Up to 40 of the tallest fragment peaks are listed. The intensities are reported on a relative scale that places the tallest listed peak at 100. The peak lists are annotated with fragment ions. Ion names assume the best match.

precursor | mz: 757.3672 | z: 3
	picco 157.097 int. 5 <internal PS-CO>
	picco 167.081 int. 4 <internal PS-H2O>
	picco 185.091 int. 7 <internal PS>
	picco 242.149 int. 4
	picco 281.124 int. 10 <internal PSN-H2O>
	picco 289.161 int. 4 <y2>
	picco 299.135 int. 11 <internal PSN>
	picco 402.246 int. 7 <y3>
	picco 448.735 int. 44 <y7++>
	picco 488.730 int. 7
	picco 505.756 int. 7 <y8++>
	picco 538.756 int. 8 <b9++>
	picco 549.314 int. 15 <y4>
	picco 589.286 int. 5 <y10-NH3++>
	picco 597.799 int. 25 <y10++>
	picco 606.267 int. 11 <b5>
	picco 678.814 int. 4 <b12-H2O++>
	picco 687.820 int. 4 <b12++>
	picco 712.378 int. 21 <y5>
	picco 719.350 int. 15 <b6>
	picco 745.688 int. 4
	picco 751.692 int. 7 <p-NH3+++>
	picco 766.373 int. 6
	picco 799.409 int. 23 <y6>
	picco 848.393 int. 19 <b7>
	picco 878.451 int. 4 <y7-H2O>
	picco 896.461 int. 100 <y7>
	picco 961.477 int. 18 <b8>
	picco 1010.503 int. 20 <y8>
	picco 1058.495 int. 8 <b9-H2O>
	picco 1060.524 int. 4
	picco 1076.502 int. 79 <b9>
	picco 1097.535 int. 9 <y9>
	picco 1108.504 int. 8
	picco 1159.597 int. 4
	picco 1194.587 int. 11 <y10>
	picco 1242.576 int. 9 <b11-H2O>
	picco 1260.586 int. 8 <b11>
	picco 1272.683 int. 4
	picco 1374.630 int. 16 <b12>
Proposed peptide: FYSHAIELDPSNPSYFLNR [0.99]
Mods: none; Formula: C105H148N26O31; Monoisotopic mass: 2269.0804 Da; Precursor mass error: -0.3 ppm; Observed mass: 2269.080 Da; Order taken from the database: F1-A5, N18-R19

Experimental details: Species in the dataset: Yarrowia lipolytica and Rhodotorula toruloides. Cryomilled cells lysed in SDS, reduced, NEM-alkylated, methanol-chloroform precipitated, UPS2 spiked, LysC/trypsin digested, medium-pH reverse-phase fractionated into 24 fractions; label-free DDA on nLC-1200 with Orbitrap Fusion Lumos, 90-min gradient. Sample conditions: strain: IFO0880; material: cells; method: label-free data-dependent acquisition, Orbitrap Fusion Lumos. Proteolytic enzyme: trypsin. Tandem mass spectra were obtained by HCD.